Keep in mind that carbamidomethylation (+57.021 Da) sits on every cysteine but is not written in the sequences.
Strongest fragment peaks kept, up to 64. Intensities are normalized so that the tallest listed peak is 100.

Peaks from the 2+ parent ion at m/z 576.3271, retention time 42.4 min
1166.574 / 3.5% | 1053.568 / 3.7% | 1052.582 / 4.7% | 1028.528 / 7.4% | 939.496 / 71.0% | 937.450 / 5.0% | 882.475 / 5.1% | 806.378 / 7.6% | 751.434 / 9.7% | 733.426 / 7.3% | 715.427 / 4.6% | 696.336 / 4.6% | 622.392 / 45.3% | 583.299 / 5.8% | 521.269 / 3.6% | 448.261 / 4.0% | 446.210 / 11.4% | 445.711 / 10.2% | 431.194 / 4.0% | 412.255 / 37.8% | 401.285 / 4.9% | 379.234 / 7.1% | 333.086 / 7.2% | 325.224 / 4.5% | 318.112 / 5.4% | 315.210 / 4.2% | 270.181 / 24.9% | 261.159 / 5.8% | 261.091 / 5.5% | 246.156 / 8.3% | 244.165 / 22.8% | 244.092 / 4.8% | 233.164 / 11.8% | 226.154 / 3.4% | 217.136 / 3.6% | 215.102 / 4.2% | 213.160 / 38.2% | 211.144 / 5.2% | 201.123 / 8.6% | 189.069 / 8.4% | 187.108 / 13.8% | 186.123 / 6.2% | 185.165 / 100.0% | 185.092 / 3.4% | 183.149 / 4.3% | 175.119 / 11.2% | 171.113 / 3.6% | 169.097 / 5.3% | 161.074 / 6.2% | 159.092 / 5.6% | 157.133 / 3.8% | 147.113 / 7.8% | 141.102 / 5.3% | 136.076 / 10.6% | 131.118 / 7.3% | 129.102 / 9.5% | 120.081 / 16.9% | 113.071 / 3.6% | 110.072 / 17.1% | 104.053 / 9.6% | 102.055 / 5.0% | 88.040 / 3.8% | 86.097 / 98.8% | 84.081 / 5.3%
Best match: VLGMEPLPAPK [99%]
Calculated mass: 1150.6420 Da | Precursor mass error: -2.1 ppm | Intensity explained: 70% | Backbone bonds with an ion: 8 of 10 | From protein: DZF domain-containing protein (PSYICH_LOCUS7988, A0A9P0CZX7) | Protein's organism: Psylliodes chrysocephalus | Order not shown by the fragments: P6-L7, P8-A9
Peak annotations:
84.081 → imm(K-NH3)
86.097 → imm(L/I)
102.055 → imm(E)
104.053 → imm(M)
129.102 → y(1)-H2O
141.102 → internal PA-CO
147.113 → y(1)
161.074 → internal GM-CO
169.097 → internal PA
171.113 → internal LG
183.149 → internal PL-CO
185.165 → a(2)
189.069 → internal GM
211.144 → internal PL
213.160 → b(2)
226.154 → y(2)-H2O
244.165 → y(2)
261.091 → internal ME
270.181 → b(3)
318.112 → internal GME
379.234 → internal PLPA
412.255 → y(4)
431.194 → internal LGME
622.392 → y(6)
733.426 → y(7)-H2O
751.434 → y(7)
882.475 → y(8)
939.496 → y(9)
1052.582 → y(10)

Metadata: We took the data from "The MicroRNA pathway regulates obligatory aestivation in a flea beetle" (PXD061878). Sample source (organism): Psylliodes chrysocephalus. Conditions of this sample: material: whole body, adult females (pool of 4). Protease: trypsin. Data were collected with HCD fragmentation on Q Exactive.